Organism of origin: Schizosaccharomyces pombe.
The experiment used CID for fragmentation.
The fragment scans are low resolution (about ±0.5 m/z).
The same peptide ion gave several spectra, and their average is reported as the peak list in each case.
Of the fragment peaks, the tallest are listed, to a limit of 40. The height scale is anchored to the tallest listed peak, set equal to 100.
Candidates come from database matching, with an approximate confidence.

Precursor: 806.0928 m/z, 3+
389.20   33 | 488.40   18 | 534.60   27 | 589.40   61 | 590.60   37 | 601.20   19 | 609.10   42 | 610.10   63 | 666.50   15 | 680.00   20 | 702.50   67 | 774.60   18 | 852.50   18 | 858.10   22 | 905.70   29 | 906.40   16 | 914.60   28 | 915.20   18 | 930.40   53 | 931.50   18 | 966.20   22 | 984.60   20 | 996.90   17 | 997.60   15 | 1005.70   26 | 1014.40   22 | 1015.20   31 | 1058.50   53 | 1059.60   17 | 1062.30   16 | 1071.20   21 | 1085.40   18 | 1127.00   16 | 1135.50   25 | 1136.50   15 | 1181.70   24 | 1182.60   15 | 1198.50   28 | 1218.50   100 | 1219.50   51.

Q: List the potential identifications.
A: QKIEQELDTIC(+57.02)QDILTVLEK
ID confidence: very strong
Close rivals: none

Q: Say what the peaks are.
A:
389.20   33 [y(3)] | 488.40   18 [y(4)] | 534.60   27 [unknown] | 589.40   61 [y(5)] | 590.60   37 [unknown] | 601.20   19 [unknown] | 609.10   42 [unknown] | 610.10   63 [y(10)(2+)] | 666.50   15 [y(11)(2+)] | 680.00   20 [b(11)(2+)] | 702.50   67 [y(6)] | 774.60   18 [y(13)(2+)] | 852.50   18 [unknown] | 858.10   22 [b(14)(2+)] | 905.70   29 [unknown] | 906.40   16 [unknown] | 914.60   28 [b(15)(2+)] | 915.20   18 [unknown] | 930.40   53 [y(8)] | 931.50   18 [y(8) iso1] | 966.20   22 [unknown] | 984.60   20 [b(8)] | 996.90   17 [unknown] | 997.60   15 [unknown] | 1005.70   26 [b(17)-H2O(2+)] | 1014.40   22 [b(17)(2+)] | 1015.20   31 [unknown] | 1058.50   53 [y(9)] | 1059.60   17 [y(9) iso1] | 1062.30   16 [unknown] | 1071.20   21 [b(18)(2+)] | 1085.40   18 [b(9)] | 1127.00   16 [unknown] | 1135.50   25 [b(19)(2+) or y(19)-H2O(2+)] | 1136.50   15 [unknown] | 1181.70   24 [unknown] | 1182.60   15 [unknown] | 1198.50   28 [b(10)] | 1218.50   100 [y(10)] | 1219.50   51 [y(10) iso1].

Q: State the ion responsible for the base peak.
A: Ion y(10) is the peak at m/z 1218.50: the last 10 residues (CQDILTVLEK), charge 1+.

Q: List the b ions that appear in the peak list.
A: b8, b9, b10, b11, b14, b15, b17 and b18.

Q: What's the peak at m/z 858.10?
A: The peak at m/z 858.10 is assigned to b(14)(2+), which represents the first 14 residues (QKIEQELDTICQDI), charge 2+.